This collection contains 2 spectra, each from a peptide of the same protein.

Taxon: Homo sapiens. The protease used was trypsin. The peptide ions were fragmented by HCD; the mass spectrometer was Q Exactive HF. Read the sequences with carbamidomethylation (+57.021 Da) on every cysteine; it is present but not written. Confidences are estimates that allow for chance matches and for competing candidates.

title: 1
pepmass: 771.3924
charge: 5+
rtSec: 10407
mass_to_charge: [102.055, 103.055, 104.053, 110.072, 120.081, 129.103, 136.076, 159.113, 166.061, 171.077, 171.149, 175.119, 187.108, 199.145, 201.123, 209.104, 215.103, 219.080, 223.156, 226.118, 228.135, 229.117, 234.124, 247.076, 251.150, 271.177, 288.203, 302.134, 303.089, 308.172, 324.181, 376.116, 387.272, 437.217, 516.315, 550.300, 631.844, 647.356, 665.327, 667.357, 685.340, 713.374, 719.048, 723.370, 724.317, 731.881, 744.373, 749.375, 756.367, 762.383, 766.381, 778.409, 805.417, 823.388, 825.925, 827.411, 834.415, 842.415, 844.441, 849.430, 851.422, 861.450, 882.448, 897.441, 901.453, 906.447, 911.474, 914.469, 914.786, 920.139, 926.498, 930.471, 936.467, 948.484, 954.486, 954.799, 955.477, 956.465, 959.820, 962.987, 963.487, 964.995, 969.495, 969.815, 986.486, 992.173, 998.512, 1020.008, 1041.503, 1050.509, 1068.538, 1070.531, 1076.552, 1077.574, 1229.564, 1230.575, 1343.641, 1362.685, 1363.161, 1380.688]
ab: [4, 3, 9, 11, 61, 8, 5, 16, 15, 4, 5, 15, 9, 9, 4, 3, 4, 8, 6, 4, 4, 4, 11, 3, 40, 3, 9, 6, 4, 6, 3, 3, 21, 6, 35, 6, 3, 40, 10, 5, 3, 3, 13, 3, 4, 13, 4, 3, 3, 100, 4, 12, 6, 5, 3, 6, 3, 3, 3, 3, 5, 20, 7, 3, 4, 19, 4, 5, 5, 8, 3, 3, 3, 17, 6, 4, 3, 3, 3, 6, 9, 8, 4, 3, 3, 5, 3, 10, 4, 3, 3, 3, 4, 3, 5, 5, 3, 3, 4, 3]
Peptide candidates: {"IHGEIDIKVEQAEFSDLNLVAHANGGFSVDMEVLR": "very high"}
Fragment ions: 762.38 is y6; 120.08 is immonium F; 647.36 is y5; 251.15 is b2; 516.32 is y4; 387.27 is y3; 861.45 is y7; 906.45 is b16++; 948.48 is y8; 159.11 is int(SV-CO); 175.12 is y1; 731.88 is b13++; 778.41 is b7; 110.07 is immonium H; 1020.01 is b18++; 665.33 is b6; 187.11 is int(SV); 288.20 is y2; 963.49 is b17++ M+1; 104.05 is immonium M; 920.14 is b26+++; 965.00 is y18++; 219.08 is int(DM-CO); 805.42 is b14++; 437.22 is b4; 308.17 is b3; 962.99 is b17++; 302.13 is int(SVD); 223.16 is a2; 550.30 is b5; 851.42 is y16++; 667.36 is b12++; 215.10 is int(VD); 228.14 is int(LN); 744.37 is y6-H2O; 102.06 is immonium E; 1076.55 is b19++; 201.12 is int(ID-CO); 229.12 is int(ID); 930.47 is y8-H2O; 631.84 is b11++; 247.08 is int(DM); 324.18 is y5++; 897.44 is b16-H2O++; 376.12 is int(DME); 1070.53 is y20-NH3++; 209.10 is int(AH); 842.42 is y16-H2O++; 723.37 is b13-NH3++; 271.18 is y2-NH3
Further peaks fit a co-eluting peptide: VVIGMDVAASEFFR (2+, m/z 770.90): 199.15 is b2; 756.37 is y6; 827.41 is y7; 1041.50 is y9; 1229.56 is y11

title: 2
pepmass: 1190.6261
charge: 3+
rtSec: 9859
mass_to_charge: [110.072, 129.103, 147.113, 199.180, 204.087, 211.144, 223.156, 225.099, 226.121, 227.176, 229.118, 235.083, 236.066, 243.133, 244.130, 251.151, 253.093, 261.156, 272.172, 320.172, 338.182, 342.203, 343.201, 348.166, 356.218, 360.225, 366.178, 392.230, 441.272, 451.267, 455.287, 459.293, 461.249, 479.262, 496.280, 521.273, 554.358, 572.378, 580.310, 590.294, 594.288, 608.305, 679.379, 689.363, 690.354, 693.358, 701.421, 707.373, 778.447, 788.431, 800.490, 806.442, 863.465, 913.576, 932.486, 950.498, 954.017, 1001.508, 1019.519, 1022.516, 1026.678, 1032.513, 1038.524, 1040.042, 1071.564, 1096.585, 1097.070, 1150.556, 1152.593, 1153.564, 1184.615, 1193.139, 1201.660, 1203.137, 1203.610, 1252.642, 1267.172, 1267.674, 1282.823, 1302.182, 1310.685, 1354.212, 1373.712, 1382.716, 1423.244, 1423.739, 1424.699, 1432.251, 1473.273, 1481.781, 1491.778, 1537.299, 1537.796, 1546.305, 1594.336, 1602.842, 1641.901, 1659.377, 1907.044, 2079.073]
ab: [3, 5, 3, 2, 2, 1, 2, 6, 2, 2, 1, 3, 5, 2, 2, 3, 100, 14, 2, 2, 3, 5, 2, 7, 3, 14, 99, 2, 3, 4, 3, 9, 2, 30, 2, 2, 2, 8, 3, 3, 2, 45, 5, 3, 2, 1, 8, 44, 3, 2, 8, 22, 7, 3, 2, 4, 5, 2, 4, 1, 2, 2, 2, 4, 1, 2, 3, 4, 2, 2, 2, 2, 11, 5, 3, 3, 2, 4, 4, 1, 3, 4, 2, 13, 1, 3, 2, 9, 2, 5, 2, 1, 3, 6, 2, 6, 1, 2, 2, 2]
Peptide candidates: {"DHIIEVVGSSMPLIGDHQDEDKQLIVELVVNK": "very high"}
Fragment ions: 253.09 is b2; 366.18 is b3; 608.31 is b5; 707.37 is b6; 479.26 is b4; 806.44 is b7; 261.16 is y2; 360.23 is y3; 1382.72 is y25++; 1201.66 is y21++; 1432.25 is y26++; 459.29 is y4; 701.42 is y6; 800.49 is y7; 572.38 is y5; 863.47 is b8; 348.17 is b3-H2O; 1602.84 is y29++; 225.10 is a2; 1546.31 is y28++; 1481.78 is y27++; 342.20 is int(IEV); 954.02 is y16++; 129.10 is y1-H2O; 679.38 is a6; 1150.56 is b11-H2O; 950.50 is b9; 1040.04 is y18++; 1354.21 is y24++; 1267.67 is y22++ M+1; 1282.82 is y11; 451.27 is a4; 1019.52 is b10-H2O; 1310.69 is y23++; 455.29 is int(IIEV); 590.29 is b5-H2O; 689.36 is b6-H2O; 235.08 is b2-H2O; 580.31 is a5; 913.58 is y8; 110.07 is immonium H; 338.18 is a3; 441.27 is int(IEVV); 1537.80 is y28-NH3++; 356.22 is int(IIE); 1423.74 is y26-NH3++; 778.45 is a7; 251.15 is int(HI); 147.11 is y1; 461.25 is b4-H2O; 244.13 is y2-NH3; 2079.07 is y18; 1096.59 is y19++; 496.28 is int(PLIGD); 243.13 is int(IE); 1373.71 is y25-H2O++; 1659.38 is y30++; 1267.17 is y22++; 788.43 is b7-H2O; 227.18 is int(II); 1594.34 is y29-NH3++; 199.18 is int(II-CO); 343.20 is y3-NH3; 1184.62 is precursor-H2O+++; 932.49 is b9-H2O; 223.16 is int(HI-CO); 1193.14 is y21-NH3++; 1473.27 is y27-NH3++; 1491.78 is b14; 211.14 is int(PL); 1302.18 is y23-NH3++; 229.12 is int(EV); 1537.30 is y28-H2O++; 1641.90 is y14; 1423.24 is y26-H2O++

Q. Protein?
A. Synapsin-1 (SYN1, P17600).

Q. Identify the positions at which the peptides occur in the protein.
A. IHGEIDIKVEQAEFSDLNLVAHANGGFSVDMEVLR (135-169), DHIIEVVGSSMPLIGDHQDEDKQLIVELVVNK (382-413).

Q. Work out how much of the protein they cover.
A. Residues covered: 67; residues in the protein: 705; coverage: 10%.